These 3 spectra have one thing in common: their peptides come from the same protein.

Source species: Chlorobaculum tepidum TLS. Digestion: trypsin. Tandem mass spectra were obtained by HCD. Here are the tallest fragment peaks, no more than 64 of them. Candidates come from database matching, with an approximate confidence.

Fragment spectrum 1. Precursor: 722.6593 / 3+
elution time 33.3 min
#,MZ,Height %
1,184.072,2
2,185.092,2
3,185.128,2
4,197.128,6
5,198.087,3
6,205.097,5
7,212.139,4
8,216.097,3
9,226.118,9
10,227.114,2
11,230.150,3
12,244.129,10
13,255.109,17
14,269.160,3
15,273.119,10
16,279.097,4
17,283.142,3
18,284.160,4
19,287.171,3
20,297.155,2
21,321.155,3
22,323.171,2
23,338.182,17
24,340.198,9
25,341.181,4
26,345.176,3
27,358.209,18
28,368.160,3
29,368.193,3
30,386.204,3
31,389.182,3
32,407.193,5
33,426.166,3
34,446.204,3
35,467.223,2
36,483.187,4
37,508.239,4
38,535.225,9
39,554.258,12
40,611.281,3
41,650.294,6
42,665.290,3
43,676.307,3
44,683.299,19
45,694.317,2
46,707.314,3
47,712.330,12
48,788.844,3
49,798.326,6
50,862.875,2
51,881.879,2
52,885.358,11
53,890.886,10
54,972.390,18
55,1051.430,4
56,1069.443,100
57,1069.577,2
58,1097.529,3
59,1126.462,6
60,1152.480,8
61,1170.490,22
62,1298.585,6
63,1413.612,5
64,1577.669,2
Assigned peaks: y2 = 338.182, y3 = 467.223, y4 = 554.258, y5 = 683.299, y6 = 798.326, y7 = 885.358, y8 = 972.390, y9 = 1069.443, y9++ = 535.225, y10 = 1170.490, y11 = 1298.585, y12 = 1413.612, y12++ = 707.314, y13++ = 788.844, y15++ = 890.886, b3 = 216.097, b4 = 273.119, b5 = 386.204, b11 = 1097.529, y2-NH3 = 321.155, y5-H2O = 665.290, y9-H2O = 1051.430, y10-H2O = 1152.480, y15-H2O++ = 881.879, b3-H2O = 198.087, b4-H2O = 255.109, b5-H2O = 368.193, b14-NH3++ = 676.307, a5 = 358.209, int(PS) = 185.092, int(GF) = 205.097, int(KT-H2O) = 212.139, int(KT) = 230.150, int(DK) = 244.129, int(YD) = 279.097, int(DKT) = 345.176, int(GFY) = 368.160, int(YDK) = 407.193, int(FYD) = 426.166, int(GFYD) = 483.187, int(YDKT) = 508.239
Best match: AGSGIGFYDKTPSSDESEYR
Chance of being right: 99%
Not ruled out: nothing close

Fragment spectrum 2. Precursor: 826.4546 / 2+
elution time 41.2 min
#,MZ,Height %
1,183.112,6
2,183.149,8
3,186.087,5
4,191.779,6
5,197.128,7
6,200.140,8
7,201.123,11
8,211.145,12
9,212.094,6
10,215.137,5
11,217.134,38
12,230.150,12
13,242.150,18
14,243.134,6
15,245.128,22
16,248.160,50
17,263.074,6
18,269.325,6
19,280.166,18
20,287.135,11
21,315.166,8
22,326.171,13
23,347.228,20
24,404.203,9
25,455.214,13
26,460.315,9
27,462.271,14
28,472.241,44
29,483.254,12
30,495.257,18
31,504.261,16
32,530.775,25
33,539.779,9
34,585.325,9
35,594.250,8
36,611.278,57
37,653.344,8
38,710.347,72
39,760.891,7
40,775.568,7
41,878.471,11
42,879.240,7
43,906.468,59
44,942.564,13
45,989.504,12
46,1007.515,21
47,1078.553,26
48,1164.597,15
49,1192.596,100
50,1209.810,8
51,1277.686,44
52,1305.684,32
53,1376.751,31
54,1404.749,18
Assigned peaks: y2 = 248.160, y3 = 347.228, y4 = 460.315, y9 = 942.564, b5 = 611.278, b6 = 710.347, b7++ = 404.203, b8 = 906.468, b9 = 1007.515, b9++ = 504.261, b10 = 1078.553, b10++ = 539.779, b11 = 1192.596, b12 = 1305.684, b12++ = 653.344, b13 = 1404.749, y2-H2O = 230.150, b5-NH3 = 594.250, b9-H2O = 989.504, b9-H2O++ = 495.257, b10-H2O++ = 530.775, a8 = 878.471, a11 = 1164.597, a12 = 1277.686, a13 = 1376.751, int(VT-H2O) = 183.112, int(AN) = 186.087, int(VP) = 197.128, int(VT) = 201.123, int(TAN) = 287.135, int(PVTAN) = 483.254
Best match: [-17.0265]-QDRLDVPVTANIVTK
Chance of being right: 99%
Not ruled out: nothing close

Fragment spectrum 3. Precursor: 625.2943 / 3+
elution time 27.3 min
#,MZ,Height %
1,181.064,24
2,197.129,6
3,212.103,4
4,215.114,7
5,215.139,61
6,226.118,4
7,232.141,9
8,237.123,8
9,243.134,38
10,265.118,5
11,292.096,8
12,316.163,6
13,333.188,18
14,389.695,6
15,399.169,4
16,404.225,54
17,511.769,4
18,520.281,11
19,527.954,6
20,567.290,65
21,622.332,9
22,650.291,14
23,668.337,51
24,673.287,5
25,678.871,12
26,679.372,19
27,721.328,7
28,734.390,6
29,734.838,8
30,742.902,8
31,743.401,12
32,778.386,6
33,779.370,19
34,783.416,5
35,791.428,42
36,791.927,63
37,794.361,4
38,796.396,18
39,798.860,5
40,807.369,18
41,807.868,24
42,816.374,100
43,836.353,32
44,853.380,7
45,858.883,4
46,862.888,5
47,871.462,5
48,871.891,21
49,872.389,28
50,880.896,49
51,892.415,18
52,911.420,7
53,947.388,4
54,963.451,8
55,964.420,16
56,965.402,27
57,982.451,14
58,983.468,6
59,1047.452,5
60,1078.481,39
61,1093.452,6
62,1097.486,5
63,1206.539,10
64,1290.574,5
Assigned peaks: y2 = 232.141, y3 = 333.188, y4 = 404.225, y5 = 567.290, y6 = 668.337, y7 = 796.396, y8 = 911.420, y9 = 982.451, y10 = 1097.486, y13++ = 734.838, y14++ = 816.374, y15++ = 880.896, b2 = 243.134, b7 = 892.415, b8 = 963.451, b9 = 1078.481, b10 = 1206.539, y2-NH3 = 215.114, y3-NH3 = 316.163, y7-H2O = 778.386, y7-NH3 = 779.370, y7-H2O++ = 389.695, y14-H2O++ = 807.369, y14-NH3++ = 807.868, y15-H2O++ = 871.891, y15-NH3++ = 872.389, a2 = 215.139, int(TY-CO) = 237.123, int(TY) = 265.118
Best match: IEYNRTDADQTYATGR
Chance of being right: 99%
Not ruled out: nothing close

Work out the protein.
Ferric siderophore receptor, putative, TonB receptor family (CT1953, Q8KB41).

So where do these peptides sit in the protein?
QDRLDVPVTANIVTK (132-146), AGSGIGFYDKTPSSDESEYR (261-280), IEYNRTDADQTYATGR (461-476).

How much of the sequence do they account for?
51 of 844 residues (6%).